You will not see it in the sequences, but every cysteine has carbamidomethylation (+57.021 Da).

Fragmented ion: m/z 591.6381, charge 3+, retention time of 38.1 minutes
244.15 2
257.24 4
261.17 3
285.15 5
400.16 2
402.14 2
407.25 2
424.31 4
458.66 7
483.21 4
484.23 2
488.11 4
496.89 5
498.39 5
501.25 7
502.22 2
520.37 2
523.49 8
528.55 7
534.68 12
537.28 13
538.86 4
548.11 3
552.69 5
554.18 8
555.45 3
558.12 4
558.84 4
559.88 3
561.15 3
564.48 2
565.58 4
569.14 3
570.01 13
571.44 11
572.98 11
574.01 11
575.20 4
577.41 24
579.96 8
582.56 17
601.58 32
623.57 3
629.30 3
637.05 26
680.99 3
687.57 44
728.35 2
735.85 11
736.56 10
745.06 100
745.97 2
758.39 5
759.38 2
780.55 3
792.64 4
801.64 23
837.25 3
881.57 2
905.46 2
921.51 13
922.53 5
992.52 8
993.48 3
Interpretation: [+43.0058]-GALDTAGVENRAQGRSK [fairly confident, 85%]
Mods: carbamylation on the N-terminus
Formula: C70H121N27O27
Precursor error: -0.0 ppm
Intensity explained: 55%
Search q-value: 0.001
Protein: Small ribosomal subunit protein uS12 (rpsL, P21472)
Location: 113-129
Organism: Bacillus subtilis
Order taken from the database: G1-A2, E9-K17
Fragment ions:
523.49  y9++
572.98  y10++
601.58  y11++
637.05  y12++
687.57  y13++
745.06  y14++
801.64  y15++
534.68  y15+++
285.15  b3+
400.16  b4+
501.25  b5+
728.35  b8+
735.85  y14-H2O++
483.21  b5-H2O+
554.18  b6-H2O+
257.24  a3+
502.22  b5+ 13C

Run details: Species of origin: Bacillus subtilis subsp. subtilis str. 168. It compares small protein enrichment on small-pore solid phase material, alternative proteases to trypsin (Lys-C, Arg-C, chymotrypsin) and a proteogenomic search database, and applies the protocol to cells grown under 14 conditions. Experimental condition: strain: 168 trp+; material: cells; extract: Lys-C digest; method: LTQ Orbitrap Elite, CID. The peptides result from digestion with trypsin. Precursors were fragmented using CID. Fragment masses are of low resolution, good to about 0.5 m/z.